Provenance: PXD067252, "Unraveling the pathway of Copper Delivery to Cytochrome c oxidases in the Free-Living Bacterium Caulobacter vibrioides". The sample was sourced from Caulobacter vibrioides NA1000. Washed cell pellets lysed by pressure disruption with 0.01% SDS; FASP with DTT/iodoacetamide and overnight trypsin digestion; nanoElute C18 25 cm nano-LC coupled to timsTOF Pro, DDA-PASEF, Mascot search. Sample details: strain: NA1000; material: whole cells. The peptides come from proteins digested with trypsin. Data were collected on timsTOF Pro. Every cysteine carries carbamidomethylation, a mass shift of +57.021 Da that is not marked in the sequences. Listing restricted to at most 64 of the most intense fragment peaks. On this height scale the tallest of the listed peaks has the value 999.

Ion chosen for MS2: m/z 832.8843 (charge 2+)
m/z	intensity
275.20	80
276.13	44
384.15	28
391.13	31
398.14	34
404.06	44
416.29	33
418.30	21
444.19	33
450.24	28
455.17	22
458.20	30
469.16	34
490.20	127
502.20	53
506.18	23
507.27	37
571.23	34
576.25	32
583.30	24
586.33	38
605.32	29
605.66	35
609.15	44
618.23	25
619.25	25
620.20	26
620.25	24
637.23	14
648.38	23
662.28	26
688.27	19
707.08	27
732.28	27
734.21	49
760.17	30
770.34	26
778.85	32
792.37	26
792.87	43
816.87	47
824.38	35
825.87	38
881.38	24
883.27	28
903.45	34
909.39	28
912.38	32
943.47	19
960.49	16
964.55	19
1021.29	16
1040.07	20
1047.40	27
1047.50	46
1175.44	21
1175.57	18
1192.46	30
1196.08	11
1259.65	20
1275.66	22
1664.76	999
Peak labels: 903.45 (y8) | 960.49 (y9) | 1047.50 (y10) | 1175.57 (y11) | 391.13 (b3) | 490.20 (b4) | 586.33 (y5-H2O) | 688.27 (b6-NH3) | 824.38 (p-NH3++) | 1664.76 (p)
First choice: M[Oxidation]NEVQSGQNGEEAKK
Estimated probability: 90%
Bonds covered: 5 of 14; Taxon: Caulobacter vibrioides; Order taken from the database: M1-E3, Q8-K15